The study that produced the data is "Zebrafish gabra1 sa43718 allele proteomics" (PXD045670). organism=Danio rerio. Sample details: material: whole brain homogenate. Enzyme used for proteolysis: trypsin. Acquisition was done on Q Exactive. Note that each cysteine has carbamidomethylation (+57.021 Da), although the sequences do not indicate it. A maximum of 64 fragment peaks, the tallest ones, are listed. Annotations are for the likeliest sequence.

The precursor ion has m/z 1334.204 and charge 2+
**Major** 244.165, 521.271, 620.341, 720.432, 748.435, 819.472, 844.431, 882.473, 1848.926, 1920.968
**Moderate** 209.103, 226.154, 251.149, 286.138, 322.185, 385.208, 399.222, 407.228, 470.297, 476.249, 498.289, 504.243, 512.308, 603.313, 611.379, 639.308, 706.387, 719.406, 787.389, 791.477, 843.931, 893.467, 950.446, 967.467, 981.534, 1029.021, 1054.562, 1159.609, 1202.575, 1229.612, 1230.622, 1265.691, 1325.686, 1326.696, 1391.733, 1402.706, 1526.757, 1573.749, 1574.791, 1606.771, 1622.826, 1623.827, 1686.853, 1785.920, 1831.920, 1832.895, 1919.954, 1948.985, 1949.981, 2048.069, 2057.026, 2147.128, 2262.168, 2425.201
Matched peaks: 244.165 [y2], 407.228 [y3], 521.271 [y4], 620.341 [y5], 719.406 [y6], 882.473 [y7], 981.534 [y8], 1265.691 [y11], 1622.826 [y14], 1848.926 [y16], 1919.954 [y17], 2057.026 [y18], 1029.021 [y18++], 385.208 [b4], 498.289 [b5], 611.379 [b6], 748.435 [b7], 819.472 [b8], 1159.609 [b11], 1402.706 [b13], 787.389 [b15++], 1686.853 [b16], 843.931 [b16++], 1785.920 [b17], 893.467 [b17++], 1948.985 [b18], 2048.069 [b19], 2147.128 [b20], 226.154 [y2-H2O], 504.243 [y4-NH3], 603.313 [y5-NH3], 1831.920 [y16-NH3], 470.297 [a5], 791.477 [a8], 1325.686 [precursor-NH3++], 209.103 [int HA], 251.149 [int LH], 286.138 [int DGI], 322.185 [int LHA], 399.222 [int DGIL], 476.249 [int YVVN], 844.431 [b16++ isotope], 1623.827 [y14 isotope], 1920.968 [y17 isotope], 1949.981 [b18 isotope]
Peptide call: LVDGILHAPENGWGNLVYVVNYPK (prob. 99%)
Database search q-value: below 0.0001; Species: Danio rerio; Measured neutral mass: 2666.393 Da; Order not shown by the fragments: L1-G4, P9-E10, G12-W13, G14-N15, P23-K24